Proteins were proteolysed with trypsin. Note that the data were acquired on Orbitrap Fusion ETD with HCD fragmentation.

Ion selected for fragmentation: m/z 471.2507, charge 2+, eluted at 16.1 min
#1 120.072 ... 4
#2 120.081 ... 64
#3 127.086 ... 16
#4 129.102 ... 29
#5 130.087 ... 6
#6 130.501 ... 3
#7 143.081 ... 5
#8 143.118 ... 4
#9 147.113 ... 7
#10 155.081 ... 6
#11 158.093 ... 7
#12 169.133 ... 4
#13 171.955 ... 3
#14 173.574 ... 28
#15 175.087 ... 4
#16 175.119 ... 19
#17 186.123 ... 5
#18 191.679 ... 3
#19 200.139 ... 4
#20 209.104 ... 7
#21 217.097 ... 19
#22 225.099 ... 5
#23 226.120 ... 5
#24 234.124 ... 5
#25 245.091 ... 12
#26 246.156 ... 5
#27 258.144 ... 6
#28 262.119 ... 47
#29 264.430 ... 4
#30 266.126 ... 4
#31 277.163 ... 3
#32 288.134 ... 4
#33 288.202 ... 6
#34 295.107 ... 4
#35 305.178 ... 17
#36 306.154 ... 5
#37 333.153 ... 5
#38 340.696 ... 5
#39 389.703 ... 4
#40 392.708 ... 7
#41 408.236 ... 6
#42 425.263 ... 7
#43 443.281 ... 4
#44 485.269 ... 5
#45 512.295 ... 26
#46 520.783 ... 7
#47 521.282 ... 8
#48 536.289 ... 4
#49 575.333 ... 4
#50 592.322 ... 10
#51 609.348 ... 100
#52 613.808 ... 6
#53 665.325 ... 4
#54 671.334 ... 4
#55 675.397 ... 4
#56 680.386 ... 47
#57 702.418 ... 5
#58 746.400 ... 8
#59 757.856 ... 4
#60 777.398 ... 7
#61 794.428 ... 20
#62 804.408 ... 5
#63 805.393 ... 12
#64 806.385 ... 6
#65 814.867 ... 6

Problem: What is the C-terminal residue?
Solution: That is arginine (R).

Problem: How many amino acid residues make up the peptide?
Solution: The peptide has 8 residues.

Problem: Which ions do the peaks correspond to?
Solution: 120.081 -> imm. F; 158.093 -> y_1-17; 175.119 -> y_1; 225.099 -> internal SH; 234.124 -> a_2; 245.091 -> b_2-17; 262.119 -> b_2; 288.202 -> y_2; 305.178 -> y_5^2; 333.153 -> b_3; 340.696 -> y_6^2; 408.236 -> y_3-17; 425.263 -> y_3; 512.295 -> y_4; 592.322 -> y_5-17; 609.348 -> y_5; 680.386 -> y_6; 777.398 -> y_7-17; 794.428 -> y_7

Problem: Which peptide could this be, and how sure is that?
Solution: FNAPSHIR
Est. probability: 99%

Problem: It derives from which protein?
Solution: Large ribosomal subunit protein uL24 (Rpl26, P61255), residues 19 to 26 (not unique: other genes encoding it, 1).